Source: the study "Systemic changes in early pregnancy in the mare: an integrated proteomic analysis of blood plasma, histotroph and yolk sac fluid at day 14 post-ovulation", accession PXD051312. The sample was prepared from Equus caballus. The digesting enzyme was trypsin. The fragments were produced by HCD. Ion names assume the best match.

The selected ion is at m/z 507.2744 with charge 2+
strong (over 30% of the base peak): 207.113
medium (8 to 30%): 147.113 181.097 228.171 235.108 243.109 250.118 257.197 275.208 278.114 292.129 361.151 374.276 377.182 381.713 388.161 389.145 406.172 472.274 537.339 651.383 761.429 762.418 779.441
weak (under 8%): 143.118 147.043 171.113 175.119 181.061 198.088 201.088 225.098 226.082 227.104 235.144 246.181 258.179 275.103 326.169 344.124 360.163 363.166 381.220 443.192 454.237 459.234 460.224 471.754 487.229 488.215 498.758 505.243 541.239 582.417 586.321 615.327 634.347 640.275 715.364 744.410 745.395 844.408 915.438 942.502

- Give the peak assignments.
  147.113: y_1 +K, 275.208: y_2 +K, 374.276: y_3 +V, 537.339: y_4 +Y, 651.383: y_5 +N, 779.441: y_6 +Q, 942.502: y_7 +Y, 471.754: y_7 2+, 235.108: b_2 +AY, 363.166: b_3 +Q, 640.275: b_5 +NY, 257.197: y_2-H2O, 258.179: y_2-NH3, 762.418: y_6-NH3, 381.713: y_6-NH3 2+, 207.113: a_2, 498.758: precursor-NH3 2+, 228.171: int(VK), 243.109: int(QN), 250.118: int(NY-CO), 278.114: int(NY), 292.129: int(YQ), 377.182: int(NYV), 406.172: int(YQN), 505.243: int(QNYV)

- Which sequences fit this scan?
  AYQNYVKK (99%)

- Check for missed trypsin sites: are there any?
  1 skipped, after K7.

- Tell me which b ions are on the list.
  b2, b3 and b5.

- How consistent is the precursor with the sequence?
  The computed m/z is 507.2744; the error is therefore +0.1 ppm.